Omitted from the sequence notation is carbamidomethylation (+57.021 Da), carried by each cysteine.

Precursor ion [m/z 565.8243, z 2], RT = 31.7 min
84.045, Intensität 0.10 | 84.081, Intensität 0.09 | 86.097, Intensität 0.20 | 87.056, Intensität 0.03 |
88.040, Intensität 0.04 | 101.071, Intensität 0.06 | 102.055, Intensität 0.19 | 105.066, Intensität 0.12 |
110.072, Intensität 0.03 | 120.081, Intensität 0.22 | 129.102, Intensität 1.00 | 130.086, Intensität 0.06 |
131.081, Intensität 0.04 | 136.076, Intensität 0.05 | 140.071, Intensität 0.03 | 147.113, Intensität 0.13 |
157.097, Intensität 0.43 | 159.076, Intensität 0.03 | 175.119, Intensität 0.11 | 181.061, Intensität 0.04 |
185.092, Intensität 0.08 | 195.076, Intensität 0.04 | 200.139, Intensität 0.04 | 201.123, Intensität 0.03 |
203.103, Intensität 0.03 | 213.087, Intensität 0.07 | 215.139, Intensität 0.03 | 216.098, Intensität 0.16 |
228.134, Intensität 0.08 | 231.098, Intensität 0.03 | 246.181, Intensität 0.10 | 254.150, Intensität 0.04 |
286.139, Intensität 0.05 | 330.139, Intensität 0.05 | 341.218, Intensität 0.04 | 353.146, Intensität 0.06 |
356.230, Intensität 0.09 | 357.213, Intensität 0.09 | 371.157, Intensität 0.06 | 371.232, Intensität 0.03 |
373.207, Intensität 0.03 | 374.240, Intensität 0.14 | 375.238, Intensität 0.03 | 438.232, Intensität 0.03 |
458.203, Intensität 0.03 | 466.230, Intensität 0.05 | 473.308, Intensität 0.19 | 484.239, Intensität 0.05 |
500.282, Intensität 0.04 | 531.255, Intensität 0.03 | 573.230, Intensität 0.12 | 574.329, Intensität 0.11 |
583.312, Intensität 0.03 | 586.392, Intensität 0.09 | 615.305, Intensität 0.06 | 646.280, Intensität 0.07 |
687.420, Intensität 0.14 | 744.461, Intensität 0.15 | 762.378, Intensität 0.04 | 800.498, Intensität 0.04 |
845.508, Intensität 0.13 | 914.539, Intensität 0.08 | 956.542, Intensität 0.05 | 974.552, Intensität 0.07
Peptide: GVETGTLVQVK (very strong, 99%)
Modified residues: none
Monoisotopic mass: 1129.6343 Da
Precursor mass error: -0.2 ppm
Explained intensity: 64%
Order not fixed by the main ion series: G1-V2, G5-T6
Labelled peaks:
84.045, Intensität 0.10 (imm. E-H2O) | 84.081, Intensität 0.09 (imm. K-NH3) | 86.097, Intensität 0.20 (imm. L/I) | 87.056, Intensität 0.03 (none) |
88.040, Intensität 0.04 (none) | 101.071, Intensität 0.06 (imm. Q) | 102.055, Intensität 0.19 (imm. E) | 105.066, Intensität 0.12 (none) |
110.072, Intensität 0.03 (none) | 120.081, Intensität 0.22 (none) | 129.102, Intensität 1.00 (a2) | 130.086, Intensität 0.06 (y1-NH3) |
131.081, Intensität 0.04 (internal TG-CO) | 136.076, Intensität 0.05 (none) | 140.071, Intensität 0.03 (none) | 147.113, Intensität 0.13 (y1) |
157.097, Intensität 0.43 (b2) | 159.076, Intensität 0.03 (internal TG) | 175.119, Intensität 0.11 (none) | 181.061, Intensität 0.04 (none) |
185.092, Intensität 0.08 (none) | 195.076, Intensität 0.04 (none) | 200.139, Intensität 0.04 (internal VQ-CO) | 201.123, Intensität 0.03 (none) |
203.103, Intensität 0.03 (internal ET-CO) | 213.087, Intensität 0.07 (internal ET-H2O) | 215.139, Intensität 0.03 (internal TL) | 216.098, Intensität 0.16 (none) |
228.134, Intensität 0.08 (internal VQ) | 231.098, Intensität 0.03 (internal ET) | 246.181, Intensität 0.10 (y2) | 254.150, Intensität 0.04 (none) |
286.139, Intensität 0.05 (b3) | 330.139, Intensität 0.05 (none) | 341.218, Intensität 0.04 (internal LVQ) | 353.146, Intensität 0.06 (none) |
356.230, Intensität 0.09 (y3-H2O) | 357.213, Intensität 0.09 (y3-NH3) | 371.157, Intensität 0.06 (none) | 371.232, Intensität 0.03 (internal GTLV) |
373.207, Intensität 0.03 (internal TGTL) | 374.240, Intensität 0.14 (y3) | 375.238, Intensität 0.03 (none) | 438.232, Intensität 0.03 (none) |
458.203, Intensität 0.03 (none) | 466.230, Intensität 0.05 (none) | 473.308, Intensität 0.19 (y4) | 484.239, Intensität 0.05 (none) |
500.282, Intensität 0.04 (none) | 531.255, Intensität 0.03 (none) | 573.230, Intensität 0.12 (none) | 574.329, Intensität 0.11 (none) |
583.312, Intensität 0.03 (none) | 586.392, Intensität 0.09 (y5) | 615.305, Intensität 0.06 (none) | 646.280, Intensität 0.07 (none) |
687.420, Intensität 0.14 (none) | 744.461, Intensität 0.15 (y7) | 762.378, Intensität 0.04 (none) | 800.498, Intensität 0.04 (none) |
845.508, Intensität 0.13 (y8) | 914.539, Intensität 0.08 (none) | 956.542, Intensität 0.05 (y9-H2O) | 974.552, Intensität 0.07 (y9)

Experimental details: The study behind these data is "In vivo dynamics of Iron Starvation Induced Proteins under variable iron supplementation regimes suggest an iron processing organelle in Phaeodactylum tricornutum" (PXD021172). The sample was taken from Phaeodactylum tricornutum. Sample details: material: cells. The proteins had been digested by trypsin. The mass spectrometer used for acquisition was Q Exactive Plus.